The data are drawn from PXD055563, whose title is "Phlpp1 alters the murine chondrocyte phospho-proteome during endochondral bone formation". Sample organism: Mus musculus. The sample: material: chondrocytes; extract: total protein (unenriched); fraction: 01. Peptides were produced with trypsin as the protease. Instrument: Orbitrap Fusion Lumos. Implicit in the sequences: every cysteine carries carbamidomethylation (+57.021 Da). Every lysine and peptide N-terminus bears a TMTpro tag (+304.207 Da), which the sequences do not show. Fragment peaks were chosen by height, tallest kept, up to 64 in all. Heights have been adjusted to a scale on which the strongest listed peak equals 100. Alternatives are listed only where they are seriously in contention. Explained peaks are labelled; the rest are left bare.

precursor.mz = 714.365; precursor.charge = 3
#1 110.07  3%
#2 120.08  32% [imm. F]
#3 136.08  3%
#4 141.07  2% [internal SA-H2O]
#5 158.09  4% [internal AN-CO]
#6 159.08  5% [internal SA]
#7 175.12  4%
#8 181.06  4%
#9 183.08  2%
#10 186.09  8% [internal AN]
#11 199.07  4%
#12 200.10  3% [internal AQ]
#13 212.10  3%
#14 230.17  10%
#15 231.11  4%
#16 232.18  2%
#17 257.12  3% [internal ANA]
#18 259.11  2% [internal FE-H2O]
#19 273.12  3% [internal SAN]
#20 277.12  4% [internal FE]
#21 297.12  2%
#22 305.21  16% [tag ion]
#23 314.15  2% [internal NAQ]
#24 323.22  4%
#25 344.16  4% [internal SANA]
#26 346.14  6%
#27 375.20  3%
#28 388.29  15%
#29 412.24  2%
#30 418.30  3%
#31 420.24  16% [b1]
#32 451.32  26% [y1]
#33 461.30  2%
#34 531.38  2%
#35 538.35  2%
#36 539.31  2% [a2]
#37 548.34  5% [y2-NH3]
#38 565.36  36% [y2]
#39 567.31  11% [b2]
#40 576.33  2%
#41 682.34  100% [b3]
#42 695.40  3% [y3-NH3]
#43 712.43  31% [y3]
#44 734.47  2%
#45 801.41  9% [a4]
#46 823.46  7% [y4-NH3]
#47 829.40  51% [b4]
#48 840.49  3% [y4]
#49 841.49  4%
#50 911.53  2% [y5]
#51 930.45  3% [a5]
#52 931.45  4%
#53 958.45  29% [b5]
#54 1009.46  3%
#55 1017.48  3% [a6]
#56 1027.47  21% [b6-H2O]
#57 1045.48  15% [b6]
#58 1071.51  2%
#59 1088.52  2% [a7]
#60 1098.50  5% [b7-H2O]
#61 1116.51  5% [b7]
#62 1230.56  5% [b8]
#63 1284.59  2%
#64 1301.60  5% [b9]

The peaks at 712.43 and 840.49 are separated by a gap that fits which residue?
The difference is 128.06, which corresponds to glutamine (Q), residue mass 128.06.

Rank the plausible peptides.
DFDFESANAQFNK (confidence 99%)

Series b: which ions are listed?
b1, b2, b3, b4, b5, b6, b7, b8 and b9.

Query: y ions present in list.
y1, y2, y3, y4 and y5.